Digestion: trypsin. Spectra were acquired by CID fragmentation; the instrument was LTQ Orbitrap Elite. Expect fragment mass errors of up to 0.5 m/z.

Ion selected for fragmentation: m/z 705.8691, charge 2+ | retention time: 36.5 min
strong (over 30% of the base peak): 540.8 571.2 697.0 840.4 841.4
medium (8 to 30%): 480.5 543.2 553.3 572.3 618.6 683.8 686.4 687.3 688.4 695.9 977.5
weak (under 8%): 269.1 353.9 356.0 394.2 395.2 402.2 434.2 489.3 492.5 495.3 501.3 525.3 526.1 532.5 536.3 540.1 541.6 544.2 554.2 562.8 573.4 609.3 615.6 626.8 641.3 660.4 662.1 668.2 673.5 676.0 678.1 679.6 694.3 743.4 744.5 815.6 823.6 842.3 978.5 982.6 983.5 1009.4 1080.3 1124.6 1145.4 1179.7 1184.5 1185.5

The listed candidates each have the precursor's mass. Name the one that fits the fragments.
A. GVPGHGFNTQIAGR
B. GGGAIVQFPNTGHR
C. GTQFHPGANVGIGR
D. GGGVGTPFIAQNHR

Candidate C: GTQFHPGANVGIGR.

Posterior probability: 0.99
Explained peaks: precursor-H2O²⁺ (697.0); y9 (840.4); b5 (571.2); y9+i (841.4); a5 (543.2); b5+i (572.3); y10 (977.5); y7 (686.4); b5-H2O (553.3); y10²⁺ (489.3); y8 (743.4); y11²⁺ (562.8); y10+i (978.5); y4 (402.2); b10 (1009.4); y11 (1124.6); b4 (434.2); b6 (668.2); y5 (501.3); b3-H2O (269.1); y8+i (744.5)